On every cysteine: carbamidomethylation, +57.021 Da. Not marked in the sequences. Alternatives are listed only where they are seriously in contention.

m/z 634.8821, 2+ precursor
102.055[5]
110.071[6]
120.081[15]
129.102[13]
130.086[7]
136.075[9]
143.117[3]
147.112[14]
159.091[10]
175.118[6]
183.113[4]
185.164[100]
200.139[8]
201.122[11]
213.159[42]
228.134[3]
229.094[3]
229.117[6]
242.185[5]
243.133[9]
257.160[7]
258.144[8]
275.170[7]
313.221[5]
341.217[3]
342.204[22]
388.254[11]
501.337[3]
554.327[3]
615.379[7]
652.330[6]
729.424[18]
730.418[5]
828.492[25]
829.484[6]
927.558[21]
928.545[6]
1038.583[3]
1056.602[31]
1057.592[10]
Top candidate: VIEVVNNLLQK - firm, 99%
Modifications: none
Molecular formula: C57H101N15O17
Precursor mass error: -0.3 ppm
Share of listed intensity explained: 80%
Bonds covered: 9 of 10
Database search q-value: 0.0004
Source protein: Dynamin-A (dymA, Q94464)
Protein positions: 459-469
Taxon: Dictyostelium discoideum
Neutral mass: 1267.750 Da
Assignments: 102.055 imm. E; 129.102 y1-H2O; 130.086 y1-NH3; 147.112 y1; 185.164 a2; 200.139 internal NL-CO; 201.122 internal EV-CO; 213.159 b2; 228.134 internal NL; 229.094 internal NN; 229.117 internal EV; 243.133 internal IE; 257.160 y2-H2O; 258.144 y2-NH3; 275.170 y2; 341.217 internal NLL; 342.204 b3; 388.254 y3; 501.337 y4; 615.379 y5; 729.424 y6; 828.492 y7; 927.558 y8; 1038.583 y9-H2O; 1056.602 y9

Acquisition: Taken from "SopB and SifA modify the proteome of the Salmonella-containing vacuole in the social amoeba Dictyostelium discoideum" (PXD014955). Species in the dataset: Dictyostelium discoideum and Salmonella enterica subsp. enterica serovar Typhimurium str. 14028S. Sample details: fraction: gel slice 3. For digestion, trypsin was used. The spectra come from Q Exactive, and fragmentation was by HCD.